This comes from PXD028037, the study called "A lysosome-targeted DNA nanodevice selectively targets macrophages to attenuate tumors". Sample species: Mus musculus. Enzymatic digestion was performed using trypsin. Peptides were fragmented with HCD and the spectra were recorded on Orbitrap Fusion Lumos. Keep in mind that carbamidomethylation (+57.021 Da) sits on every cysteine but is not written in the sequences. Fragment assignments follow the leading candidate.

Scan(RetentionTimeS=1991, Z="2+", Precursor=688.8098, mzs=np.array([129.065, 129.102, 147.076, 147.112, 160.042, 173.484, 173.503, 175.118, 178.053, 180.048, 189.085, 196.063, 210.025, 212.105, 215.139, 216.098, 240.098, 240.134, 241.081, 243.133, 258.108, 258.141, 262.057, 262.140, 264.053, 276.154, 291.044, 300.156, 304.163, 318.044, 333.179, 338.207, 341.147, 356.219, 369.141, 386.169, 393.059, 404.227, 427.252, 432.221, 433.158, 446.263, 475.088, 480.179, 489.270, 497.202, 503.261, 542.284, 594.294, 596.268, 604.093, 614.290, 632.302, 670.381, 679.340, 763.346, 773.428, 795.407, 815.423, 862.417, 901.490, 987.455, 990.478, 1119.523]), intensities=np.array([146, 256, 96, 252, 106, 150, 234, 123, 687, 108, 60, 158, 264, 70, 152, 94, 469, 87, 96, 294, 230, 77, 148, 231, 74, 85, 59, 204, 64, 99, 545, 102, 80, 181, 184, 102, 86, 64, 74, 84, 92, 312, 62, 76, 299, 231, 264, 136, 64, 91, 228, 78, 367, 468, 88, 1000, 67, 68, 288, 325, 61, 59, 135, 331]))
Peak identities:
y1 175.12
y2 304.16
y3 432.22
y4 503.26
y5 632.30
y6 763.35
y7 862.42
y8 990.48
y9 1119.52
b2 258.11
b5 614.29
b2-H2O 240.10
b2-NH3 241.08
b3-H2O 369.14
b4-H2O 497.20
b5-H2O 596.27
QEQ internal 386.17
Interpretation: EQEQVMEAQER
Match confidence: 0.99
Precursor error: +0.9 ppm; Backbone bonds with an ion: 9 of 10; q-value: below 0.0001; Protein: Guanylate-binding protein 3 (Gbp3, Q61107); Location: 505-515; Order taken from the database: E1-Q2